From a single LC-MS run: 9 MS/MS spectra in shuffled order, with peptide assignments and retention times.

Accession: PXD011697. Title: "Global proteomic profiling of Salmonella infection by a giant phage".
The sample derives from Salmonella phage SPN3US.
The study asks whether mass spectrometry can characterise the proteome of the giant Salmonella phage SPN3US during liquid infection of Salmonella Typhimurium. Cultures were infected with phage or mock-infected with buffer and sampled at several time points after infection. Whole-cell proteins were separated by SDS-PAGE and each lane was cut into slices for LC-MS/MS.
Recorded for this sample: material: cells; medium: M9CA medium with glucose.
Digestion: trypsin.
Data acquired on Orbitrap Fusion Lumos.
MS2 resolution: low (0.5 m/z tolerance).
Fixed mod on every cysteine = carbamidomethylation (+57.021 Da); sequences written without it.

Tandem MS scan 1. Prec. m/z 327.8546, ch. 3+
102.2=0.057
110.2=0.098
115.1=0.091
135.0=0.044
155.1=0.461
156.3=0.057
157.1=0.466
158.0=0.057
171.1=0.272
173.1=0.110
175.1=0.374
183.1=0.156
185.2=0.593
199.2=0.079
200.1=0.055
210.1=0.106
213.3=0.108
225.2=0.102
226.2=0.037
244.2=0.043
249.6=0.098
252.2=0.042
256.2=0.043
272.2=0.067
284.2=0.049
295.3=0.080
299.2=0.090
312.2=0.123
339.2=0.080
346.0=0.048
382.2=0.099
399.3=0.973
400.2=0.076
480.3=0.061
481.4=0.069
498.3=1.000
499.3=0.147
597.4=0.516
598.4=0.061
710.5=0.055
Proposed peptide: EAALVVSHR
Estimated probability: 99%
Peak identities:
102.2=0.057 [unknown]
110.2=0.098 [imm(H)]
115.1=0.091 [unknown]
135.0=0.044 [unknown]
155.1=0.461 [unknown]
156.3=0.057 [unknown]
157.1=0.466 [y1-H2O]
158.0=0.057 [unknown]
171.1=0.272 [unknown]
173.1=0.110 [a2]
175.1=0.374 [y1]
183.1=0.156 [b2-H2O]
185.2=0.593 [unknown]
199.2=0.079 [unknown]
200.1=0.055 [unknown]
210.1=0.106 [unknown]
213.3=0.108 [unknown]
225.2=0.102 [unknown]
226.2=0.037 [unknown]
244.2=0.043 [a3]
249.6=0.098 [y4++]
252.2=0.042 [unknown]
256.2=0.043 [unknown]
272.2=0.067 [b3]
284.2=0.049 [unknown]
295.3=0.080 [unknown]
299.2=0.090 [y5++]
312.2=0.123 [y2]
339.2=0.080 [unknown]
346.0=0.048 [unknown]
382.2=0.099 [y3-NH3]
399.3=0.973 [y3]
400.2=0.076 [y3 isotope]
480.3=0.061 [y4-H2O]
481.4=0.069 [unknown]
498.3=1.000 [y4]
499.3=0.147 [y4 isotope]
597.4=0.516 [y5]
598.4=0.061 [y5 isotope]
710.5=0.055 [y6]
Eluted at 38.9 min

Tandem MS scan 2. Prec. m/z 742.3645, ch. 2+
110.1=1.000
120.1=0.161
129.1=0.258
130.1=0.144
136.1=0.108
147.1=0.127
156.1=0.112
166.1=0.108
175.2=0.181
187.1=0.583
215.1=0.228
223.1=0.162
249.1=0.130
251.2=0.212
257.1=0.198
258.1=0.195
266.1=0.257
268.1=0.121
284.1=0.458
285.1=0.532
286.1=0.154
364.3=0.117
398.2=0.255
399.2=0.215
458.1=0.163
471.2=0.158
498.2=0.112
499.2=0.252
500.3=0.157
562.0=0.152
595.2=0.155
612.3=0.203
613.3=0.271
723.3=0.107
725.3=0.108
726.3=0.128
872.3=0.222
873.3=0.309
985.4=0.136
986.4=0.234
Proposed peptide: TIFHLMPCAEHK
Estimated probability: 99%
Peak identities:
110.1=1.000 [imm(H)]
120.1=0.161 [imm(F)]
129.1=0.258 [y1-H2O]
130.1=0.144 [unknown]
136.1=0.108 [unknown]
147.1=0.127 [y1]
156.1=0.112 [unknown]
166.1=0.108 [unknown]
175.2=0.181 [unknown]
187.1=0.583 [a2]
215.1=0.228 [b2]
223.1=0.162 [unknown]
249.1=0.130 [unknown]
251.2=0.212 [unknown]
257.1=0.198 [unknown]
258.1=0.195 [unknown]
266.1=0.257 [y2-H2O]
268.1=0.121 [unknown]
284.1=0.458 [y2]
285.1=0.532 [unknown]
286.1=0.154 [unknown]
364.3=0.117 [unknown]
398.2=0.255 [unknown]
399.2=0.215 [unknown]
458.1=0.163 [unknown]
471.2=0.158 [a4]
498.2=0.112 [unknown]
499.2=0.252 [b4]
500.3=0.157 [unknown]
562.0=0.152 [unknown]
595.2=0.155 [unknown]
612.3=0.203 [b5]
613.3=0.271 [unknown]
723.3=0.107 [y6-H2O]
725.3=0.108 [b6-H2O]
726.3=0.128 [unknown]
872.3=0.222 [y7]
873.3=0.309 [unknown]
985.4=0.136 [y8]
986.4=0.234 [unknown]
Eluted at 46.0 min

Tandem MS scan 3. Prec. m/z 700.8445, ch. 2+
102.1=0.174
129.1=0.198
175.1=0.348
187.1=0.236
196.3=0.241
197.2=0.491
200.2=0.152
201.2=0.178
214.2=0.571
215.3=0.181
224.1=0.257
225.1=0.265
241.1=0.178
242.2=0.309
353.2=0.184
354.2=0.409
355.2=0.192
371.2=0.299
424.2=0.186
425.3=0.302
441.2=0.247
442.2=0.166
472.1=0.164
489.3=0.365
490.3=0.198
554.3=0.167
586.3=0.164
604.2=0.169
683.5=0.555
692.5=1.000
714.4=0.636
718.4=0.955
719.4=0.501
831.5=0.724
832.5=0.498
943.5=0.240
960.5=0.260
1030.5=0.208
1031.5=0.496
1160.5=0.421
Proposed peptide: QLEAQLNDANER
Estimated probability: 99%
Peak identities:
102.1=0.174 [unknown]
129.1=0.198 [unknown]
175.1=0.348 [y1]
187.1=0.236 [unknown]
196.3=0.241 [unknown]
197.2=0.491 [unknown]
200.2=0.152 [unknown]
201.2=0.178 [unknown]
214.2=0.571 [a2]
215.3=0.181 [unknown]
224.1=0.257 [b2-H2O]
225.1=0.265 [b2-NH3]
241.1=0.178 [unknown]
242.2=0.309 [b2]
353.2=0.184 [b3-H2O]
354.2=0.409 [b3-NH3]
355.2=0.192 [unknown]
371.2=0.299 [b3]
424.2=0.186 [b4-H2O]
425.3=0.302 [b4-NH3]
441.2=0.247 [unknown]
442.2=0.166 [unknown]
472.1=0.164 [unknown]
489.3=0.365 [y4]
490.3=0.198 [unknown]
554.3=0.167 [unknown]
586.3=0.164 [y5-H2O]
604.2=0.169 [y5]
683.5=0.555 [b6]
692.5=1.000 [unknown]
714.4=0.636 [unknown]
718.4=0.955 [y6]
719.4=0.501 [y6 isotope]
831.5=0.724 [y7]
832.5=0.498 [y7 isotope]
943.5=0.240 [unknown]
960.5=0.260 [unknown]
1030.5=0.208 [y9]
1031.5=0.496 [unknown]
1160.5=0.421 [unknown]
Eluted at 46.5 min

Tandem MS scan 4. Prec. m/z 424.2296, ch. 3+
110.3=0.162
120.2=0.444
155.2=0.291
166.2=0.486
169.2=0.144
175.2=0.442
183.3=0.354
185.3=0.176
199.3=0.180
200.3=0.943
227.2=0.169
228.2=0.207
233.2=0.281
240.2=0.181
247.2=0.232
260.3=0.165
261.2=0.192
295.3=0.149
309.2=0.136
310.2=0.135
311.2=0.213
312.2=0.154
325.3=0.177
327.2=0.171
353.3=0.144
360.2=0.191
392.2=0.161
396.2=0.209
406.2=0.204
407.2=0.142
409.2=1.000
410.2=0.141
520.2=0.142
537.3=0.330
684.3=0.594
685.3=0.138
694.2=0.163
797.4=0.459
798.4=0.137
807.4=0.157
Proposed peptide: NLVM[Oxidation]LFQPHR
Estimated probability: 99%
Peak identities:
110.3=0.162 [unknown]
120.2=0.444 [imm(F)]
155.2=0.291 [unknown]
166.2=0.486 [unknown]
169.2=0.144 [unknown]
175.2=0.442 [y1]
183.3=0.354 [unknown]
185.3=0.176 [unknown]
199.3=0.180 [unknown]
200.3=0.943 [a2]
227.2=0.169 [unknown]
228.2=0.207 [b2]
233.2=0.281 [unknown]
240.2=0.181 [unknown]
247.2=0.232 [unknown]
260.3=0.165 [unknown]
261.2=0.192 [unknown]
295.3=0.149 [unknown]
309.2=0.136 [b3-H2O]
310.2=0.135 [unknown]
311.2=0.213 [unknown]
312.2=0.154 [y2]
325.3=0.177 [unknown]
327.2=0.171 [b3]
353.3=0.144 [unknown]
360.2=0.191 [unknown]
392.2=0.161 [y3-NH3]
396.2=0.209 [unknown]
406.2=0.204 [unknown]
407.2=0.142 [unknown]
409.2=1.000 [y3]
410.2=0.141 [y3 isotope]
520.2=0.142 [y4-NH3]
537.3=0.330 [y4]
684.3=0.594 [y5]
685.3=0.138 [y5 isotope]
694.2=0.163 [unknown]
797.4=0.459 [y6]
798.4=0.137 [y6 isotope]
807.4=0.157 [unknown]
Eluted at 60.7 min

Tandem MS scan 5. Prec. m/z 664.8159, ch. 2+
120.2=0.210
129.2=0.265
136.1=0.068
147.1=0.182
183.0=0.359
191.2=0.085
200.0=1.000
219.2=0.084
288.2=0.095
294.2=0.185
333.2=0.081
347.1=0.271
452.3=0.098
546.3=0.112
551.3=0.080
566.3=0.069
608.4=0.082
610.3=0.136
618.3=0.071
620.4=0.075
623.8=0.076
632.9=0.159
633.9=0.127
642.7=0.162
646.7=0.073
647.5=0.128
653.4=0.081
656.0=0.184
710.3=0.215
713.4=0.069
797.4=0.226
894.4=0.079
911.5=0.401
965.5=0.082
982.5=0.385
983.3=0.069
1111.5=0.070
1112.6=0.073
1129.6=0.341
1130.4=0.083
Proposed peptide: AQFANSGSNSAFK
Estimated probability: 99%
Peak identities:
120.2=0.210 [imm(F)]
129.2=0.265 [y1-H2O]
136.1=0.068 [unknown]
147.1=0.182 [y1]
183.0=0.359 [b2-NH3]
191.2=0.085 [unknown]
200.0=1.000 [b2]
219.2=0.084 [unknown]
288.2=0.095 [unknown]
294.2=0.185 [y2]
333.2=0.081 [unknown]
347.1=0.271 [b3]
452.3=0.098 [y4]
546.3=0.112 [unknown]
551.3=0.080 [unknown]
566.3=0.069 [y5]
608.4=0.082 [unknown]
610.3=0.136 [unknown]
618.3=0.071 [unknown]
620.4=0.075 [y12-H2O++]
623.8=0.076 [unknown]
632.9=0.159 [unknown]
633.9=0.127 [unknown]
642.7=0.162 [unknown]
646.7=0.073 [unknown]
647.5=0.128 [unknown]
653.4=0.081 [y6]
656.0=0.184 [prec-H2O++]
710.3=0.215 [y7]
713.4=0.069 [unknown]
797.4=0.226 [y8]
894.4=0.079 [y9-NH3]
911.5=0.401 [y9]
965.5=0.082 [y10-NH3]
982.5=0.385 [y10]
983.3=0.069 [y10 isotope]
1111.5=0.070 [y11-H2O]
1112.6=0.073 [y11-NH3]
1129.6=0.341 [y11]
1130.4=0.083 [y11 isotope]
Eluted at 44.5 min

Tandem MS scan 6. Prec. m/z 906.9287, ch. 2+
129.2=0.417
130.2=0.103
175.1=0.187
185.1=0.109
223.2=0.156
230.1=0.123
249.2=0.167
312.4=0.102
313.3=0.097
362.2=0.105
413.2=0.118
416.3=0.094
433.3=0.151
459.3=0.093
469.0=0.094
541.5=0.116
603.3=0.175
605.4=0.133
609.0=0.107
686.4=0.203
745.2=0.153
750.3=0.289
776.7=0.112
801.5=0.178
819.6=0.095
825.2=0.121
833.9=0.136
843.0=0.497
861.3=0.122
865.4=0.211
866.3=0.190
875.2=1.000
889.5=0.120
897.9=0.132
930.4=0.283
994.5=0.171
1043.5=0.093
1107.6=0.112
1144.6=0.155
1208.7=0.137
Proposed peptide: KTM[Oxidation]IDTIEDM[Oxidation]GINSGR
Estimated probability: 99%
Peak identities:
129.2=0.417 [unknown]
130.2=0.103 [unknown]
175.1=0.187 [y1]
185.1=0.109 [unknown]
223.2=0.156 [unknown]
230.1=0.123 [b2]
249.2=0.167 [unknown]
312.4=0.102 [unknown]
313.3=0.097 [unknown]
362.2=0.105 [unknown]
413.2=0.118 [unknown]
416.3=0.094 [y4-NH3]
433.3=0.151 [y4]
459.3=0.093 [unknown]
469.0=0.094 [unknown]
541.5=0.116 [unknown]
603.3=0.175 [y6]
605.4=0.133 [b5]
609.0=0.107 [unknown]
686.4=0.203 [unknown]
745.2=0.153 [unknown]
750.3=0.289 [y7]
776.7=0.112 [unknown]
801.5=0.178 [b7-H2O]
819.6=0.095 [b7]
825.2=0.121 [unknown]
833.9=0.136 [unknown]
843.0=0.497 [y15++]
861.3=0.122 [unknown]
865.4=0.211 [y8]
866.3=0.190 [unknown]
875.2=1.000 [unknown]
889.5=0.120 [unknown]
897.9=0.132 [prec-H2O++]
930.4=0.283 [b8-H2O]
994.5=0.171 [y9]
1043.5=0.093 [unknown]
1107.6=0.112 [y10]
1144.6=0.155 [unknown]
1208.7=0.137 [y11]
Eluted at 54.0 min

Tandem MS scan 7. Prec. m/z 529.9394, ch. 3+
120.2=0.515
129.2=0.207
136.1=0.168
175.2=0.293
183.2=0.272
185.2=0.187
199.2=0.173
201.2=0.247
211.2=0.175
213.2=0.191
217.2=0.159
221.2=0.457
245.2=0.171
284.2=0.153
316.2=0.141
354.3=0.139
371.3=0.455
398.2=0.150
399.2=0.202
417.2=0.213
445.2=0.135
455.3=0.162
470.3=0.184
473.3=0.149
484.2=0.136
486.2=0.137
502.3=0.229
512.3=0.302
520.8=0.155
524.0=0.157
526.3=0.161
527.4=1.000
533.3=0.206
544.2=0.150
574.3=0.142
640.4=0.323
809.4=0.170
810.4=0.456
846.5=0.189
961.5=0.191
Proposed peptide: EVEDAFEQLGVPVR
Estimated probability: 99%
Peak identities:
120.2=0.515 [imm(F)]
129.2=0.207 [unknown]
136.1=0.168 [unknown]
175.2=0.293 [y1]
183.2=0.272 [unknown]
185.2=0.187 [unknown]
199.2=0.173 [unknown]
201.2=0.247 [a2]
211.2=0.175 [b2-H2O]
213.2=0.191 [unknown]
217.2=0.159 [unknown]
221.2=0.457 [unknown]
245.2=0.171 [unknown]
284.2=0.153 [unknown]
316.2=0.141 [unknown]
354.3=0.139 [unknown]
371.3=0.455 [y3]
398.2=0.150 [unknown]
399.2=0.202 [unknown]
417.2=0.213 [unknown]
445.2=0.135 [a4]
455.3=0.162 [b4-H2O]
470.3=0.184 [y4]
473.3=0.149 [b4]
484.2=0.136 [unknown]
486.2=0.137 [unknown]
502.3=0.229 [unknown]
512.3=0.302 [unknown]
520.8=0.155 [unknown]
524.0=0.157 [prec-H2O+++]
526.3=0.161 [b5-H2O]
527.4=1.000 [y5]
533.3=0.206 [unknown]
544.2=0.150 [b5]
574.3=0.142 [unknown]
640.4=0.323 [y6]
809.4=0.170 [unknown]
810.4=0.456 [unknown]
846.5=0.189 [unknown]
961.5=0.191 [unknown]
Eluted at 76.6 min

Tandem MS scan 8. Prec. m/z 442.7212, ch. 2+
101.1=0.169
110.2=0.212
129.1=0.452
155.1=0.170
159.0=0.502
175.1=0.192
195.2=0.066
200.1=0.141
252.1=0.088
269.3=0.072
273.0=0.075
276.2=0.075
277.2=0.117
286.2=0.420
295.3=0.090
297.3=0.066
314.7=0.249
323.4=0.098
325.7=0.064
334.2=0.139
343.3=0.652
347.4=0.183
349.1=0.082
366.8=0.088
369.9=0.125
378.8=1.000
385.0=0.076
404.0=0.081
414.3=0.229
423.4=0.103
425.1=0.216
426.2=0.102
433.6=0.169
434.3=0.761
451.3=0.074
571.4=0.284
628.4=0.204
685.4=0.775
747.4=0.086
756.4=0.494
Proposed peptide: GAAGGHSATR
Estimated probability: 99%
Peak identities:
101.1=0.169 [a2]
110.2=0.212 [imm(H)]
129.1=0.452 [b2]
155.1=0.170 [unknown]
159.0=0.502 [unknown]
175.1=0.192 [y1]
195.2=0.066 [unknown]
200.1=0.141 [b3]
252.1=0.088 [unknown]
269.3=0.072 [unknown]
273.0=0.075 [unknown]
276.2=0.075 [y2]
277.2=0.117 [unknown]
286.2=0.420 [y5++]
295.3=0.090 [unknown]
297.3=0.066 [b5-NH3]
314.7=0.249 [y6++]
323.4=0.098 [unknown]
325.7=0.064 [unknown]
334.2=0.139 [unknown]
343.3=0.652 [y7++]
347.4=0.183 [unknown]
349.1=0.082 [unknown]
366.8=0.088 [unknown]
369.9=0.125 [y8-H2O++]
378.8=1.000 [y8++]
385.0=0.076 [unknown]
404.0=0.081 [unknown]
414.3=0.229 [y9++]
423.4=0.103 [unknown]
425.1=0.216 [unknown]
426.2=0.102 [unknown]
433.6=0.169 [prec-H2O++]
434.3=0.761 [unknown]
451.3=0.074 [b6]
571.4=0.284 [y5]
628.4=0.204 [y6]
685.4=0.775 [y7]
747.4=0.086 [unknown]
756.4=0.494 [y8]
Eluted at 26.6 min

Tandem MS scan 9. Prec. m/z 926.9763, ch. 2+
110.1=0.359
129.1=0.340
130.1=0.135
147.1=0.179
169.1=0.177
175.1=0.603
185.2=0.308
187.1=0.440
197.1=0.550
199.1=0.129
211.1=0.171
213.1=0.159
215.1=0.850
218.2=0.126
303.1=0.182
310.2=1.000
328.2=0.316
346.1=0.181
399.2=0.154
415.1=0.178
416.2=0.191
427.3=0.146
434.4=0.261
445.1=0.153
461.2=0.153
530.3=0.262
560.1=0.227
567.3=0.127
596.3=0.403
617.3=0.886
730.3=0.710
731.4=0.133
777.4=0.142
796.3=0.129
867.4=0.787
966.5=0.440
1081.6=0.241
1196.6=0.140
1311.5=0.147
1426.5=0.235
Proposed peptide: LTLVDDDDVHLSNLQR
Estimated probability: 99%
Peak identities:
110.1=0.359 [imm(H)]
129.1=0.340 [unknown]
130.1=0.135 [unknown]
147.1=0.179 [unknown]
169.1=0.177 [unknown]
175.1=0.603 [y1]
185.2=0.308 [unknown]
187.1=0.440 [a2]
197.1=0.550 [b2-H2O]
199.1=0.129 [unknown]
211.1=0.171 [unknown]
213.1=0.159 [unknown]
215.1=0.850 [b2]
218.2=0.126 [unknown]
303.1=0.182 [y2]
310.2=1.000 [b3-H2O]
328.2=0.316 [b3]
346.1=0.181 [unknown]
399.2=0.154 [y3-NH3 or a4]
415.1=0.178 [unknown]
416.2=0.191 [y3]
427.3=0.146 [b4]
434.4=0.261 [unknown]
445.1=0.153 [unknown]
461.2=0.153 [unknown]
530.3=0.262 [y4]
560.1=0.227 [unknown]
567.3=0.127 [unknown]
596.3=0.403 [unknown]
617.3=0.886 [y5]
730.3=0.710 [y6]
731.4=0.133 [y6 isotope]
777.4=0.142 [unknown]
796.3=0.129 [unknown]
867.4=0.787 [y7]
966.5=0.440 [y8]
1081.6=0.241 [y9]
1196.6=0.140 [y10]
1311.5=0.147 [y11]
1426.5=0.235 [y12]
Eluted at 63.1 min